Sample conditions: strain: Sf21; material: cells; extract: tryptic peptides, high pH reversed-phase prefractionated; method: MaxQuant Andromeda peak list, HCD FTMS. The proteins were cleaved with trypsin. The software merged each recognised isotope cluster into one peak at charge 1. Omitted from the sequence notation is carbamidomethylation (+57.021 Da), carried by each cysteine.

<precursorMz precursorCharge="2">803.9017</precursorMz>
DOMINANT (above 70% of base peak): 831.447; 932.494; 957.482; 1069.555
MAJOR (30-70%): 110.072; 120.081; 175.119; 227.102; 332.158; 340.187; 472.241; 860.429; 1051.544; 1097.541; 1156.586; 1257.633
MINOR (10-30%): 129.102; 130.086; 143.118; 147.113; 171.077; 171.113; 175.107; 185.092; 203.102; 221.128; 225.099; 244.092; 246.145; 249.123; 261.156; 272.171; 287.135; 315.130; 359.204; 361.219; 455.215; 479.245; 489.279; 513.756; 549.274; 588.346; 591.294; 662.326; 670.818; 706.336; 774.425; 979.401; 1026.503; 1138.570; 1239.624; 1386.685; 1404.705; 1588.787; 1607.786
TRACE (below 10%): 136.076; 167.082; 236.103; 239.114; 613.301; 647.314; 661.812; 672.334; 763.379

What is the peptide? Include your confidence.
TTFTSHTGWVQSVR - 0.99

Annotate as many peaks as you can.
932.49: y8, 831.45: y7, 1069.56: y9, 120.08: imm F, 1156.59: y10, 1257.63: y11, 332.16: b3-H2O, 1051.54: y9-H2O, 175.12: y1, 110.07: imm H, 1404.71: y12, 203.10: b2, 1138.57: y10-H2O, 185.09: b2-H2O, 588.35: y5, 225.10: internal SH, 1239.62: y11-H2O, 774.43: y6, 489.28: y4, 175.11: a2, 361.22: y3, 249.12: internal TF, 1386.69: y12-H2O, 221.13: internal TF-CO, 239.11: internal HT

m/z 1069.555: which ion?
Assignment for m/z 1069.555: y9, i.e. the last 9 residues (HTGWVQSVR), charge 1+.

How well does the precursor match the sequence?
Using the theoretical m/z of 803.9023, one obtains an error of -0.7 ppm.